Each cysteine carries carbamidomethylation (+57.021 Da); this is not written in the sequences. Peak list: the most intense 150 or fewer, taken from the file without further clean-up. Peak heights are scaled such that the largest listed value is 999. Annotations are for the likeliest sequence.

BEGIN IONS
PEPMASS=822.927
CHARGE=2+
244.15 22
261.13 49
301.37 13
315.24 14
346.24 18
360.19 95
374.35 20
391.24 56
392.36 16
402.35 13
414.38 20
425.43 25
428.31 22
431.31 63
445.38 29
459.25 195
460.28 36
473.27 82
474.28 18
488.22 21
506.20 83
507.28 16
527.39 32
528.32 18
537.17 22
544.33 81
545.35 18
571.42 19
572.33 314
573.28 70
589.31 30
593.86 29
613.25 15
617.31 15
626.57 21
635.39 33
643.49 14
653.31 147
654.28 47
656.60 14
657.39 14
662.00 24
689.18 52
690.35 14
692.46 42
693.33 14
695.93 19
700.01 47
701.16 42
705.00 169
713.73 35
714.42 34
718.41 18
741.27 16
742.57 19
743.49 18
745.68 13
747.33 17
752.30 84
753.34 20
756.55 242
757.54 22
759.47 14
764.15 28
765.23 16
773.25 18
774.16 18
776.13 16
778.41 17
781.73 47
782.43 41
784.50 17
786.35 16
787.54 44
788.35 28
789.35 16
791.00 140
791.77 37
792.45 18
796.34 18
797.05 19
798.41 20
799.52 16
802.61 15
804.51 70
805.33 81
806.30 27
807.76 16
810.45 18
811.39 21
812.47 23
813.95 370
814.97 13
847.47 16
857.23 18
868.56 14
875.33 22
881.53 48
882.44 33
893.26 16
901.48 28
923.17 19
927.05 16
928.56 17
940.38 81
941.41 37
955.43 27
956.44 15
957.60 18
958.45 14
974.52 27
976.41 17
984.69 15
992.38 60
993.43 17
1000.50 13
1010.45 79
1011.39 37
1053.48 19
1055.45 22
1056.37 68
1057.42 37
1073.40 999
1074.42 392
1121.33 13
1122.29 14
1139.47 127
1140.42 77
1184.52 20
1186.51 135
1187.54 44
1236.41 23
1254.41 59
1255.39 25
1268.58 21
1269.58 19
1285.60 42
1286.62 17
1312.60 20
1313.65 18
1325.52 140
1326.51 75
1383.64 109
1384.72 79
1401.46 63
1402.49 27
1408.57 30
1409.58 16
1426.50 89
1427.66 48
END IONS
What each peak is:
- 1073.40: y9
- 1074.42: y9 M+1
- 813.95: parent-H2O^2+
- 572.33: b5
- 756.55: b13^2+
- 459.25: b4
- 1186.51: y10
- 1383.64: b12
- 360.19: b3
- 544.33: a5
- 573.28: b5 M+1
- 431.31: a4
- 261.13: b2
- 1187.54: y10 M+1
- 1285.60: y11
- 460.28: b4 M+1
- 589.31: y5
- 1055.45: y9-H2O
- 537.17: y9^2+
- 1268.58: y11-NH3
- 1184.52: b10
- 1269.58: y11-NH3 M+1
- 1286.62: y11 M+1
Plausible peptides:
1. LFVVIPEEEKQAQD [99%]
Mods: none; Calculated mass: 1643.8407 Da; Bond coverage: 8 of 13; Precursor neutral mass: 1643.839 Da; Stretches of unproven order: L1-F2, P6-E9, Q11-A12

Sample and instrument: Sample origin: Magallana gigas. Sample conditions: material: gill mitochondria; extract: phosphoprotein-enriched mitochondrial proteins. The peptides result from digestion with trypsin. Fragment masses are of low resolution, good to about 0.5 m/z.